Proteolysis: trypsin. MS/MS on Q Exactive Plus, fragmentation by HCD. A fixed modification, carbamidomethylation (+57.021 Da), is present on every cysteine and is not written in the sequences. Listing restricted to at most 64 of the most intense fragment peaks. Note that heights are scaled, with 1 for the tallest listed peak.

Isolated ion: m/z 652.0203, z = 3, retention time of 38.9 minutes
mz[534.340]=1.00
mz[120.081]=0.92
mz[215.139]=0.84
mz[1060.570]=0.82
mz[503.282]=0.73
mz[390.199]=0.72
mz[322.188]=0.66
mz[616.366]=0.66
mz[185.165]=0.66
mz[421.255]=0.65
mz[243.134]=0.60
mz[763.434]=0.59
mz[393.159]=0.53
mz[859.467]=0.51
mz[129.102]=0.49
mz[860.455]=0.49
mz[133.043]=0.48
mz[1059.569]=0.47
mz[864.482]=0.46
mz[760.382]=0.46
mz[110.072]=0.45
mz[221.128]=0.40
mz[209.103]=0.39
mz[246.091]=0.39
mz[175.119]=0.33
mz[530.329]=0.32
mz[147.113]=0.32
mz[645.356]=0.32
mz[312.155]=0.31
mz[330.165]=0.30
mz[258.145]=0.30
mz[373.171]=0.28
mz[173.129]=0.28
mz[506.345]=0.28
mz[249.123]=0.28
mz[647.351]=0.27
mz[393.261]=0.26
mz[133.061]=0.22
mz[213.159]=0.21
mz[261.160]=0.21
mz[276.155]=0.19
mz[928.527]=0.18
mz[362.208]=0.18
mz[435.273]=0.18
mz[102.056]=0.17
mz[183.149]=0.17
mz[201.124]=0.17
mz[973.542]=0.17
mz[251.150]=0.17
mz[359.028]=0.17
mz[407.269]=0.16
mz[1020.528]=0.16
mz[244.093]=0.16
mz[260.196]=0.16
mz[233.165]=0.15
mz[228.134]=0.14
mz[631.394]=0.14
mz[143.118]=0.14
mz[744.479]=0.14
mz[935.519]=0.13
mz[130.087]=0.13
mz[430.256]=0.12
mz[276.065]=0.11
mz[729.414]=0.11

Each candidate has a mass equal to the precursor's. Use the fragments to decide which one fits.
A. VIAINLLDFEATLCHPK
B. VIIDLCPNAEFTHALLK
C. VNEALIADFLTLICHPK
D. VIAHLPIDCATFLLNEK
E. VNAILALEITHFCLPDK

D (VIAHLPIDCATFLLNEK). Number of matched b and y ions: 2 for A, 3 for B, 1 for C, 14 for D and 2 for E.

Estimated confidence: 99%
Marked peaks:
102.056 immonium E
110.072 immonium H
120.081 immonium F
129.102 y1-H2O
130.087 y1-NH3
133.043 immonium C(cam)
147.113 y1
185.165 a2
213.159 b2
258.145 y2-H2O
276.155 y2
322.188 internal IAH
362.208 internal TFL
373.171 y3-NH3
390.199 y3
393.261 a4
421.255 b4
430.256 b8(2+)
435.273 internal IAHL
503.282 y4
506.345 a5
534.340 b5
616.366 y5
631.394 b6
744.479 b7
763.434 y6
864.482 y7
935.519 y8
Apparently also in the isolation window: LESLVDDLIER, 2+, precursor 651.35. Ions: y1 175.119, b2 243.134, b3 330.165, y4 530.329, y5 645.356, y6 760.382, y9 1059.569